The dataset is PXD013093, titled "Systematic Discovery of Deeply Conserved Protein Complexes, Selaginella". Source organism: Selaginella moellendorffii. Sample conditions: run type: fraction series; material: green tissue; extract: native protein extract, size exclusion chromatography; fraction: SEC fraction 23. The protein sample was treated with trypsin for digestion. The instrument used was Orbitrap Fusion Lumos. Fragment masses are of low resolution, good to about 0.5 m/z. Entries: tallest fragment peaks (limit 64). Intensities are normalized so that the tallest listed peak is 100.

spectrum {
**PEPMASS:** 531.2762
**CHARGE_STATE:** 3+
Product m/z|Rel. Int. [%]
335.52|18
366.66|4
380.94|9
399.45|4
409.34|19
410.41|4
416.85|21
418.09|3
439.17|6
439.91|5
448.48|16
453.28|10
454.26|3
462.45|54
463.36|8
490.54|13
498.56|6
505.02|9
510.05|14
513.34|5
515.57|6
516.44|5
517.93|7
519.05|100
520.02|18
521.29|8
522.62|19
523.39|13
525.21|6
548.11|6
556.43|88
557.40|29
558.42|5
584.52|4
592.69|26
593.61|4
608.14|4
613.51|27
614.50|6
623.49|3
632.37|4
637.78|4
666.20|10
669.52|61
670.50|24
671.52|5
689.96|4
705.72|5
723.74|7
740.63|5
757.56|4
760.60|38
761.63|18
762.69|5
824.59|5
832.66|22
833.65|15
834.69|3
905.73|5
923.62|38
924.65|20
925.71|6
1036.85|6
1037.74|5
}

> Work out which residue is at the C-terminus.
Lysine (K)

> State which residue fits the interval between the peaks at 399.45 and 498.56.
Peak-to-peak difference 99.11; matches valine (V), residue mass 99.07.

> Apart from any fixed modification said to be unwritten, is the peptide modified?
None to report.

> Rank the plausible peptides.
REIVDFYIFFDK
Conf.: 99%

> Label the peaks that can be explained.
335.52 -> y5++ | 380.94 -> b6++ | 399.45 -> b3+ | 409.34 -> y3+ | 410.41 -> y3+ iso1 | 416.85 -> y6++ | 462.45 -> b7++ | 490.54 -> y7++ | 498.56 -> b4+ | 510.05 -> b8-H2O++ | 519.05 -> b8++ | 548.11 -> y8++ | 556.43 -> y4+ | 557.40 -> y4+ iso1 | 592.69 -> b9++ | 613.51 -> b5+ | 614.50 -> b5+ iso1 | 666.20 -> b10++ | 669.52 -> y5+ | 670.50 -> y5+ iso1 | 760.60 -> b6+ | 761.63 -> b6+ iso1 | 832.66 -> y6+ | 833.65 -> y6+ iso1 | 923.62 -> b7+ | 924.65 -> b7+ iso1

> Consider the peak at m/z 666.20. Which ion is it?
m/z 666.20 = b10++; the first 10 residues (REIVDFYIFF), charge 2+.

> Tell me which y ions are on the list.
y3, y4, y5, y6, y7 and y8.